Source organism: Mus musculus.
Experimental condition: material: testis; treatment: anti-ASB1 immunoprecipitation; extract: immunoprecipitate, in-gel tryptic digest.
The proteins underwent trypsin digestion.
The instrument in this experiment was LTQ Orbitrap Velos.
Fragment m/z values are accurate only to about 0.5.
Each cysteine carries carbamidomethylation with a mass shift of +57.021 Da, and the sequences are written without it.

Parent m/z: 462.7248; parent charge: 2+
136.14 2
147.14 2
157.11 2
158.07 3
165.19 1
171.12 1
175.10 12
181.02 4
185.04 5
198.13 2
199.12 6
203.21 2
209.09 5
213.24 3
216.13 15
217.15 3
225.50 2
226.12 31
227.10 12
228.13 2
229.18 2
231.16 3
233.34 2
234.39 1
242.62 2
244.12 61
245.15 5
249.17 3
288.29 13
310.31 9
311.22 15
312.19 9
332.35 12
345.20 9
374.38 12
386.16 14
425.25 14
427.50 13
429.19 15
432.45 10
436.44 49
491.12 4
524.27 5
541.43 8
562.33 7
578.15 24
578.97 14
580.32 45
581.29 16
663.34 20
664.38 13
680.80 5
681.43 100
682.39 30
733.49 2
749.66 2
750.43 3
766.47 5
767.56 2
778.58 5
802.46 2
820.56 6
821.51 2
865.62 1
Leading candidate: NETEYLR (moderate)
Observed mass: 923.435 Da
Interpreted peaks:
- 136.14: Y immonium
- 158.07: y_1-NH3
- 175.10: y_1
- 216.13: a_2
- 226.12: b_2-H2O
- 244.12: b_2
- 288.29: y_2
- 332.35: y_5-H2O(2+)
- 345.20: b_3
- 562.33: y_4-H2O
- 580.32: y_4
- 581.29: y_4+i
- 663.34: y_5-H2O
- 681.43: y_5
- 682.39: y_5+i
- 750.43: b_6